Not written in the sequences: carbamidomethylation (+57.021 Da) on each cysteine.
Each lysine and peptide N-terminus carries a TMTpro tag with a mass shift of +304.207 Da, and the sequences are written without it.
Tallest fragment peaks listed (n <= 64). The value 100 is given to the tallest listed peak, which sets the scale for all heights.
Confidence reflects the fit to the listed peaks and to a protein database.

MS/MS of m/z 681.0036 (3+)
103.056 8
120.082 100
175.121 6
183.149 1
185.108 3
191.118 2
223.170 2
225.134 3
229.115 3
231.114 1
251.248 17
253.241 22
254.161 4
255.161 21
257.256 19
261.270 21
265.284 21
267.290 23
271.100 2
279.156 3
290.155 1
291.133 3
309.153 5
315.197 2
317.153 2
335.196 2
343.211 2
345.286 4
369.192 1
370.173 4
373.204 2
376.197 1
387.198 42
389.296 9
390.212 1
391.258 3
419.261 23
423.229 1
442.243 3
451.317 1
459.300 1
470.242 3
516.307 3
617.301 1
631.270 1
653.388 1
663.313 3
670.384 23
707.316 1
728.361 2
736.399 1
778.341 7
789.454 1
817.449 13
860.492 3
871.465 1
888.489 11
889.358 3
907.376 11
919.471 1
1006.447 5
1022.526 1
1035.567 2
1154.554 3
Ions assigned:
120.082: imm. F
254.161: int(PR)
369.192: y3-H2O
370.173: y3-NH3
387.198: y3
391.258: a1
419.261: b1
470.242: int(PPGFA)
516.307: b2
631.270: y5
670.384: b4
778.341: y6
789.454: a5
817.449: b5
860.492: a6
871.465: b6-NH3
888.489: b6
889.358: y7-H2O
907.376: y7
1006.447: y8
1035.567: b7
Best hit: NPPGFAFVEFEDPRD
Reliability: 99%
Lower-ranked matches: none
Modified residues: only the fixed ones | Chemical formula: C88[13C]7H134N20[15N]2O28 | Calculated mass: 2039.9913 Da | Mass error: -1.2 ppm | Termini: one end was not made by the enzyme

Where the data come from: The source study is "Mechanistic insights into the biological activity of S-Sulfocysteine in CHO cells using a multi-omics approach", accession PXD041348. Organism(s): Cricetulus griseus. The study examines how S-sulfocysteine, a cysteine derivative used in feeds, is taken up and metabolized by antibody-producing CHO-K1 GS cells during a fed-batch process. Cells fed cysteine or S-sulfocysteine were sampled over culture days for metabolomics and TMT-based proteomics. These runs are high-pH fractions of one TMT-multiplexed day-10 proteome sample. The digesting enzyme was trypsin. Instrument of acquisition: timsTOF Pro.